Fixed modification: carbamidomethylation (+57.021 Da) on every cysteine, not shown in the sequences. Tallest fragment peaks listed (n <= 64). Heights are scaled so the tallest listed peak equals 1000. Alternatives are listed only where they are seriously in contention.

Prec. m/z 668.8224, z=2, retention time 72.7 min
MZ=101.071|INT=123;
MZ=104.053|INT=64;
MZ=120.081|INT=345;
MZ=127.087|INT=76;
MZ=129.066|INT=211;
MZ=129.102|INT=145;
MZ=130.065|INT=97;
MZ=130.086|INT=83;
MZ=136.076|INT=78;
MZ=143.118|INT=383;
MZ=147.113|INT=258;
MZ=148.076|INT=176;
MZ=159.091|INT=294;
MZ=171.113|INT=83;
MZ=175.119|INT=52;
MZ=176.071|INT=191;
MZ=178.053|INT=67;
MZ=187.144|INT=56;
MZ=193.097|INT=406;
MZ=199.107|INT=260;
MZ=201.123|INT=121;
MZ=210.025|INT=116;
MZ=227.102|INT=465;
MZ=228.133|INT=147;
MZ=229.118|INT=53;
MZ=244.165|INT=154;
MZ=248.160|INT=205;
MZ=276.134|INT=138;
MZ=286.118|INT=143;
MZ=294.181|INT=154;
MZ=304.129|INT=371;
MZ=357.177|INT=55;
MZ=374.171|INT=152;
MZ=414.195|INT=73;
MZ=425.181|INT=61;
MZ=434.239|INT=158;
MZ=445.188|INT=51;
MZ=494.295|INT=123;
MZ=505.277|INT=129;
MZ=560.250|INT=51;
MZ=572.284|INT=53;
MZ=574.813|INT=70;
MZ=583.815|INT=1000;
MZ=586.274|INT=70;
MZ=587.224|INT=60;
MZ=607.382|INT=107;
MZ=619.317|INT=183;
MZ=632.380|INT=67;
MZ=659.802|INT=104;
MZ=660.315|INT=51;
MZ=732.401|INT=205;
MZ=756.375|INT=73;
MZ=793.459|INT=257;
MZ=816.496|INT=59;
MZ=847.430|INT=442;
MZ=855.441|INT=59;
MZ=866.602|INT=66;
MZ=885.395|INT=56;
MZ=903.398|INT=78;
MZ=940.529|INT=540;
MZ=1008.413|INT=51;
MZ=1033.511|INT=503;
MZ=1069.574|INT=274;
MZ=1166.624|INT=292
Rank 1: (fo)-FQWDLNAWTK [leaning, 80%]
Precursor neutral mass: 1335.630 Da
Annotation:
MZ=101.071|INT=123 [imm(Q)];
MZ=104.053|INT=64 [?];
MZ=120.081|INT=345 [imm(F)];
MZ=127.087|INT=76 [?];
MZ=129.066|INT=211 [?];
MZ=129.102|INT=145 [y1-18];
MZ=130.065|INT=97 [?];
MZ=130.086|INT=83 [y1-17];
MZ=136.076|INT=78 [?];
MZ=143.118|INT=383 [?];
MZ=147.113|INT=258 [y1];
MZ=148.076|INT=176 [a1];
MZ=159.091|INT=294 [imm(W)];
MZ=171.113|INT=83 [?];
MZ=175.119|INT=52 [?];
MZ=176.071|INT=191 [b1];
MZ=178.053|INT=67 [?];
MZ=187.144|INT=56 [?];
MZ=193.097|INT=406 [?];
MZ=199.107|INT=260 [?];
MZ=201.123|INT=121 [?];
MZ=210.025|INT=116 [?];
MZ=227.102|INT=465 [?];
MZ=228.133|INT=147 [?];
MZ=229.118|INT=53 [?];
MZ=244.165|INT=154 [?];
MZ=248.160|INT=205 [y2];
MZ=276.134|INT=138 [a2];
MZ=286.118|INT=143 [b2-18];
MZ=294.181|INT=154 [?];
MZ=304.129|INT=371 [b2];
MZ=357.177|INT=55 [?];
MZ=374.171|INT=152 [?];
MZ=414.195|INT=73 [internal DLNA];
MZ=425.181|INT=61 [?];
MZ=434.239|INT=158 [y3];
MZ=445.188|INT=51 [?];
MZ=494.295|INT=123 [?];
MZ=505.277|INT=129 [y4];
MZ=560.250|INT=51 [?];
MZ=572.284|INT=53 [y9-18^2+];
MZ=574.813|INT=70 [?];
MZ=583.815|INT=1000 [?];
MZ=586.274|INT=70 [?];
MZ=587.224|INT=60 [b4-18];
MZ=607.382|INT=107 [?];
MZ=619.317|INT=183 [y5];
MZ=632.380|INT=67 [?];
MZ=659.802|INT=104 [?];
MZ=660.315|INT=51 [?];
MZ=732.401|INT=205 [y6];
MZ=756.375|INT=73 [?];
MZ=793.459|INT=257 [?];
MZ=816.496|INT=59 [?];
MZ=847.430|INT=442 [y7];
MZ=855.441|INT=59 [?];
MZ=866.602|INT=66 [?];
MZ=885.395|INT=56 [b7-18];
MZ=903.398|INT=78 [b7];
MZ=940.529|INT=540 [?];
MZ=1008.413|INT=51 [?];
MZ=1033.511|INT=503 [y8];
MZ=1069.574|INT=274 [?];
MZ=1166.624|INT=292 [?]

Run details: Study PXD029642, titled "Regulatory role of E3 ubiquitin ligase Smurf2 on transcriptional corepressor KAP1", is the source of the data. The sample material stems from Homo sapiens. The study asks how the E3 ubiquitin ligase SMURF2 binds, ubiquitinates and regulates the transcriptional corepressor KAP1. FLAG-KAP1 was co-expressed in HEK293T cells with wild-type SMURF2, catalytically inactive SMURF2 (CG) or an empty MYC vector. FLAG-KAP1 complexes were immunoprecipitated and analysed by mass spectrometry to define the KAP1 interactome and its ubiquitination. Conditions of this sample: strain: HEK293T; material: cells; genotype: FLAG-KAP1 overexpression. Proteins were proteolysed with trypsin. Acquisition: HCD on Q Exactive.